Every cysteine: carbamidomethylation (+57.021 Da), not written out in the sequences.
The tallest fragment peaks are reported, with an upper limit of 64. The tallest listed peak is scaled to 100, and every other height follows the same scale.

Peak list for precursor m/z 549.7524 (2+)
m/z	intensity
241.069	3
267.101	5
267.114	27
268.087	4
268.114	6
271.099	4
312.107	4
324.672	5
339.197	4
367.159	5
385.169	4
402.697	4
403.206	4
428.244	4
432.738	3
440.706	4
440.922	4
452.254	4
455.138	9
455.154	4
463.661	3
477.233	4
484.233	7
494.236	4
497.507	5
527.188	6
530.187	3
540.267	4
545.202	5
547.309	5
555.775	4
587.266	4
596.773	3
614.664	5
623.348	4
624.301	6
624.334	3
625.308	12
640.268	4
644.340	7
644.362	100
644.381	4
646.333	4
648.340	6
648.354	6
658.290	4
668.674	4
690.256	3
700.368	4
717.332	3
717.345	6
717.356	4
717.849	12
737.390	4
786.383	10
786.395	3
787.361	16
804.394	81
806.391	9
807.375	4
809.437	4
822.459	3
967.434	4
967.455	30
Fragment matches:
y5: 547.309
y6 +P: 644.362
y7 +C: 804.394
y7++: 402.697
y8 +Y: 967.455
y8++: 484.233
b3 +MYC: 455.138
y7-H2O: 786.383
y7-NH3: 787.361
a2: 267.114
int. PEGT: 385.169
Shortlist:
#1 MYCPEGTIK (0.98)
PTMs: only the fixed ones; Calculated mass: 1097.4886 Da; Mass error: +1.5 ppm; Matched intensity: 55%; Cleavages seen: 4 of 8; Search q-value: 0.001; Organism: Candidatus Lokiarchaeum

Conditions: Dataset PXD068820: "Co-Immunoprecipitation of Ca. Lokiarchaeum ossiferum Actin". The sample derives from Candidatus Lokiarchaeum ossiferum. Recorded for this sample: material: formaldehyde-crosslinked cell lysate; treatment: IgG beads (control); extract: immunoprecipitation, on-bead digest. The protease used was trypsin. MS/MS acquired on timsTOF HT.